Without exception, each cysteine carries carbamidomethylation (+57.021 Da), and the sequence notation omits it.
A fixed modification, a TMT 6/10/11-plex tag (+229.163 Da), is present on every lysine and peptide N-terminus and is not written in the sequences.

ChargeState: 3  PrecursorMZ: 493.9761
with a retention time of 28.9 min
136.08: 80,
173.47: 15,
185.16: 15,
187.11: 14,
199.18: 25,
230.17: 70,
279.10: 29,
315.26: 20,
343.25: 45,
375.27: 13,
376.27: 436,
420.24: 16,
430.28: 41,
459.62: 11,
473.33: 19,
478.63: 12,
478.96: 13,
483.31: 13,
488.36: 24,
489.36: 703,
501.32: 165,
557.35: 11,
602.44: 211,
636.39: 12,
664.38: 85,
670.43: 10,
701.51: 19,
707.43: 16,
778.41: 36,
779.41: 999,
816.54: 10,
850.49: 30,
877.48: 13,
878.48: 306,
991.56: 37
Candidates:
  ISAYDVILK - 99%
Modifications: only the fixed ones; Elemental formula: C64[13C]8H120N12[15N]2O18; Monoisotopic mass: 1478.9114 Da; Precursor error: -3.3 ppm; Share of listed intensity explained: 93%; Bond coverage: 8 of 8; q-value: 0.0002; Protein match: Phosphoribosylaminoimidazole-succinocarboxamide synthase (CTHT_0064510, G0SEP7); Residues: 33-41; Order taken from the database: none
Peak labels:
136.08: 80 Imm-Y,
173.47: 15 ?,
185.16: 15 ?,
187.11: 14 ?,
199.18: 25 ?,
230.17: 70 tag ion,
279.10: 29 int(YD),
315.26: 20 a1,
343.25: 45 b1,
375.27: 13 ?,
376.27: 436 y1,
420.24: 16 ?,
430.28: 41 b2,
459.62: 11 ?,
473.33: 19 a3,
478.63: 12 ?,
478.96: 13 ?,
483.31: 13 b3-H2O,
488.36: 24 ?,
489.36: 703 y2,
501.32: 165 b3,
557.35: 11 ?,
602.44: 211 y3,
636.39: 12 a4,
664.38: 85 b4,
670.43: 10 ?,
701.51: 19 y4,
707.43: 16 ?,
778.41: 36 ?,
779.41: 999 b5,
816.54: 10 y5,
850.49: 30 a6,
877.48: 13 ?,
878.48: 306 b6,
991.56: 37 b7

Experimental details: The sample derives from Thermochaetoides thermophila. Sample conditions: strain: CGMCC 3.17990; material: mycelium; medium: CCM medium; time: 3 days growth; temperature: 30, 50 and 55 °C mixed in one TMT set; fraction: 14. The protein sample was treated with trypsin for digestion. Acquired on Q Exactive Plus with HCD.